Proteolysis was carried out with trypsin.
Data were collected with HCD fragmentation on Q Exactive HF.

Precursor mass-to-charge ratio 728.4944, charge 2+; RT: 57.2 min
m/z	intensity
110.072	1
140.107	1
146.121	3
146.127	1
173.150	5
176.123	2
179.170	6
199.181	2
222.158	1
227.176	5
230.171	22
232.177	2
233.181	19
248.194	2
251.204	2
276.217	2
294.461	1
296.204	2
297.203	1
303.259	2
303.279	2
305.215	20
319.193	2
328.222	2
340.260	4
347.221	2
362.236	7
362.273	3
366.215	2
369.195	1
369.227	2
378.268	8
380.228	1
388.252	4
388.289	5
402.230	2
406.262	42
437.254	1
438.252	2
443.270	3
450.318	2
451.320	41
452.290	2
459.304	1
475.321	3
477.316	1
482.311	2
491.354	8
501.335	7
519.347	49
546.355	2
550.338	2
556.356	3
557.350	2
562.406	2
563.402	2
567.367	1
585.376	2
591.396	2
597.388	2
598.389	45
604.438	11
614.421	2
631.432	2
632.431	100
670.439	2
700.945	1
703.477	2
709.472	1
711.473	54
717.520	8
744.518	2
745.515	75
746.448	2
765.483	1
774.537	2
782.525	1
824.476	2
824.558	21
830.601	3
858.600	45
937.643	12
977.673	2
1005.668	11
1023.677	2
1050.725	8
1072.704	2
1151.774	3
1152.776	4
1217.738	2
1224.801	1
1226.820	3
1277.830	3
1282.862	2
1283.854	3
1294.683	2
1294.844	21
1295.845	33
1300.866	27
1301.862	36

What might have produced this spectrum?
[TMTpro]-TLLILFK[TMTpro]
Match confidence: 0.95
Other candidates: nothing close

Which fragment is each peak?
199.181 [LL-CO internal]; 227.176 [LL internal]; 305.215 [intact tag]; 340.260 [LLI internal]; 378.268 [a1]; 406.262 [b1]; 451.320 [y1]; 491.354 [a2]; 501.335 [b2-H2O]; 519.347 [b2]; 598.389 [y2]; 604.438 [a3]; 614.421 [b3-H2O]; 632.431 [b3]; 711.473 [y3]; 717.520 [a4]; 745.515 [b4]; 824.558 [y4]; 830.601 [a5]; 858.600 [b5]; 937.643 [y5]; 977.673 [a6]; 1005.668 [b6]; 1050.725 [y6]

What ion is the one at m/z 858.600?
The ion b5 accounts for m/z 858.600: the first 5 residues (TLLIL), charge 1+.

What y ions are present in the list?
y1, y2, y3, y4, y5 and y6.